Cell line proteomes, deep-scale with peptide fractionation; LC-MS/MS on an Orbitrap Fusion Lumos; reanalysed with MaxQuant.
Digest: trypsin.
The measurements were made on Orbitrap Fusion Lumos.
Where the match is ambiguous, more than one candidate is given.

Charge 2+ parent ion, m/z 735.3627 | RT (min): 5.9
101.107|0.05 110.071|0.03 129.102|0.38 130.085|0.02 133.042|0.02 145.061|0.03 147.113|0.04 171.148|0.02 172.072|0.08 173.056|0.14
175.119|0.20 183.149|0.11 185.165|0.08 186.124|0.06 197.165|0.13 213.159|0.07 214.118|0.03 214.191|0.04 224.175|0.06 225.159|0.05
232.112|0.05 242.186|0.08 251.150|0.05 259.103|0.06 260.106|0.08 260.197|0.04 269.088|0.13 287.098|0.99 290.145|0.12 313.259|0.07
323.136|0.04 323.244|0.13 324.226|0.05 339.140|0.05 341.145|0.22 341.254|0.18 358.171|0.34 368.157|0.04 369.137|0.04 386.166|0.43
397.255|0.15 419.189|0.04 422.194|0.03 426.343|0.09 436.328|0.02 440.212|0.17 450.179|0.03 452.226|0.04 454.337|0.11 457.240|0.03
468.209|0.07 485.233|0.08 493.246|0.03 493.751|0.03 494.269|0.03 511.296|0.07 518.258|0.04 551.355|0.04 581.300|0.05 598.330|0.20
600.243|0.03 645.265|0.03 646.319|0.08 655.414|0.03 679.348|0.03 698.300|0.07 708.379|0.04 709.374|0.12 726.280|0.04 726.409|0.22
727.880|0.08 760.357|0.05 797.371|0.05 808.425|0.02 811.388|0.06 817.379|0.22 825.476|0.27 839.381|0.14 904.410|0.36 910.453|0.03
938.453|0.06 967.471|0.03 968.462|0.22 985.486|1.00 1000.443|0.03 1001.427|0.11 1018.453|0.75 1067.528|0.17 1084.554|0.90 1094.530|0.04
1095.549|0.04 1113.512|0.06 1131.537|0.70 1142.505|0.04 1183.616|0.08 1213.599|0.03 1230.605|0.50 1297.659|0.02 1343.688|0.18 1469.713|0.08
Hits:
1. DGNVVC[Carbamidomethyl]VQSNHLK: firm
Bond coverage: 10 of 12; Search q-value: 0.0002; Observed mass: 1468.711 Da; Stretches of unproven order: D1-G2, V7-Q8
Assigned peaks:
imm K 101.107
imm H 110.071
y1-H2O 129.102
y1-NH3 130.085
imm C(cam) 133.042
a2 145.061
y1 147.113
int GN 172.072
b2 173.056
int NV-CO 186.124
int NV 214.118
int VC[Carbamidomethyl]-CO 232.112
y2-H2O 242.186
int HL 251.150
a3 259.103
int VC[Carbamidomethyl] 260.106
y2 260.197
b3-H2O 269.088
b3 287.098
int SNH 339.140
a4 358.171
b4-H2O 368.157
b4-NH3 369.137
b4 386.166
y3 397.255
int SNHL 452.226
a5 457.240
b5-NH3 468.209
b5 485.233
y8^2+ 493.246
y8^2+ M+1 493.751
y4-NH3 494.269
y4 511.296
y5-NH3 581.300
y5 598.330
b6 645.265
y6-H2O 708.379
y7-NH3 808.425
y8-H2O 967.471
y8-NH3 968.462
y8 985.486
y9-NH3 1067.528
y9 1084.554
y10 1183.616
y11 1297.659
prec 1469.713